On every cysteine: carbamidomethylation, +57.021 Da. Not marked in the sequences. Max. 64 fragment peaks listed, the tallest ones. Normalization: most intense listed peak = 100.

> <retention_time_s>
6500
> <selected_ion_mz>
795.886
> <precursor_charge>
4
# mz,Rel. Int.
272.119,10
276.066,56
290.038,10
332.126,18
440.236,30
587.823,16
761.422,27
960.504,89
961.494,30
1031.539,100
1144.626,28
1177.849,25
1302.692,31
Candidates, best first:
* DCFPEDASLSAAEALGMLTGIAGAAAHLHQR (low)
Measured neutral mass: 3179.515 Da
Ion assignments:
- 276.07: b2
- 440.24: y3
- 761.42: y6
- 960.50: y9
- 1031.54: y10
- 1144.63: y11
- 1302.69: y13

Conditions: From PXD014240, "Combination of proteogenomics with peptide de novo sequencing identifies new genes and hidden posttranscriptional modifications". Sampled organism(s): Sordaria macrospora. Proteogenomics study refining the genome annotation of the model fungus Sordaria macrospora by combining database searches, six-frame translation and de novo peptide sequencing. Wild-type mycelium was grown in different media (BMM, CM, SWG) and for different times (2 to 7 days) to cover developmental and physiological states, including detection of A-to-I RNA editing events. Sample details: strain: R19027 (wild type); genotype: wild type; genome: PRJNA391581; material: mycelium; time: 7 days; medium: BMM liquid medium; method: trypsin digestion, pH 8. Digestion protease: trypsin.